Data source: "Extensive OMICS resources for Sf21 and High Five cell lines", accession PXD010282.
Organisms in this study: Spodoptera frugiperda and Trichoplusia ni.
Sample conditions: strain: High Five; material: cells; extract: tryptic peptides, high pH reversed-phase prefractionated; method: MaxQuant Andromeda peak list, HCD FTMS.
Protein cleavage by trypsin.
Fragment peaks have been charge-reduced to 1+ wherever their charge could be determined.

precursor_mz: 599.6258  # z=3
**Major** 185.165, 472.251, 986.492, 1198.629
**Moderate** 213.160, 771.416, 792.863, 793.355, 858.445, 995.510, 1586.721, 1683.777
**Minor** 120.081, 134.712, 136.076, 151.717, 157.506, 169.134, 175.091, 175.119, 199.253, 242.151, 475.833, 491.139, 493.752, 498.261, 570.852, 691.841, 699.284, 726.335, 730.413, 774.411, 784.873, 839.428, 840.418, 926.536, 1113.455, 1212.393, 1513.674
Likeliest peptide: IVAMEEEHSWIPAER (0.99)
Mods: none; Calculated monoisotopic mass: 1795.8563 Da; Error: -0.4 ppm; Share of listed intensity explained: 42%; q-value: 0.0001; Organism: Trichoplusia ni; Order not shown by the fragments: M4-E7, W10-I11, P12-E14
Explained peaks:
| m/z | ion |
|---|---|
| 175.119 | y1 |
| 185.165 | a2 |
| 213.160 | b2 |
| 472.251 | y4 |
| 498.261 | y8²⁺ |
| 771.416 | y6 |
| 792.863 | y13²⁺ |
| 858.445 | y7 |
| 995.510 | y8 |
| 1513.674 | y12 |
| 1683.777 | y14 |